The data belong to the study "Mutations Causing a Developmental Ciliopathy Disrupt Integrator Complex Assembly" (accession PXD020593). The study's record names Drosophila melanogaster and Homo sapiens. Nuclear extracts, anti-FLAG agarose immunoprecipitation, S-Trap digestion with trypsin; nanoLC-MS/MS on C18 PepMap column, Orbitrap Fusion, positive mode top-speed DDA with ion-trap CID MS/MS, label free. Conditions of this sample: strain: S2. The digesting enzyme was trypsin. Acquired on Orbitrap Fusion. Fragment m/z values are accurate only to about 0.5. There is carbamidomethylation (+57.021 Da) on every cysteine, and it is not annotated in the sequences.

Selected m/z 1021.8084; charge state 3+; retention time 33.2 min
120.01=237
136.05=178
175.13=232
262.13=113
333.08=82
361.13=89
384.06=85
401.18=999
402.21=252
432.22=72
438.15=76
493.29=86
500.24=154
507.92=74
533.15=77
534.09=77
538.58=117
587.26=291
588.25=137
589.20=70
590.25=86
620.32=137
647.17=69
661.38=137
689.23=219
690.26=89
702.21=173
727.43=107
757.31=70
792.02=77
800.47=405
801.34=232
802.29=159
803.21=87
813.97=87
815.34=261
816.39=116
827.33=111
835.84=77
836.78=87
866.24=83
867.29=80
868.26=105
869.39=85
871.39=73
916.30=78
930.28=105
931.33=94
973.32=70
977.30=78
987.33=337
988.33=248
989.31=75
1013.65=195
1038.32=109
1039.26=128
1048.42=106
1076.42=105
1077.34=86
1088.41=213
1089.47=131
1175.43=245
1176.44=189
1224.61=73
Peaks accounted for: {"imm F": 120.01, "imm Y": 136.05, "y(1)": 175.13, "b(3)-18 or y(3)-17": 384.06, "y(3)": 401.18, "y(4)": 500.24, "b(4)": 533.15, "b(9)(2+)": 538.58, "y(5)": 587.26, "y(5) isotope": 588.25, "b(5)": 590.25, "b(10)(2+)": 620.32, "b(6)": 689.23, "b(6) isotope": 690.26, "y(6)": 702.21, "b(13)(2+)": 800.47, "y(7)": 815.34, "y(7) isotope": 816.39, "b(14)-17(2+) or b(14)-18(2+)": 827.33, "b(14)(2+)": 835.84, "b(15)(2+)": 871.39, "b(8)": 916.30, "y(8)": 930.28, "y(9)": 987.33, "b(18)(2+)": 1039.26, "a(9)": 1048.42, "b(9)": 1076.42, "b(9) isotope": 1077.34, "y(10)": 1088.41, "y(10) isotope": 1089.47, "y(11)": 1175.43, "y(11) isotope": 1176.44}
Possible peptides:
1. RMNMGVLNCYVNFAAFSTGDLDSVPER [confident]
PTMs: only the fixed ones
Molecular formula: C131H203N37O42S3
Precursor mass error: -0.5 ppm
Share of listed intensity explained: 64%
Organism: Drosophila melanogaster
Observed mass: 3062.403 Da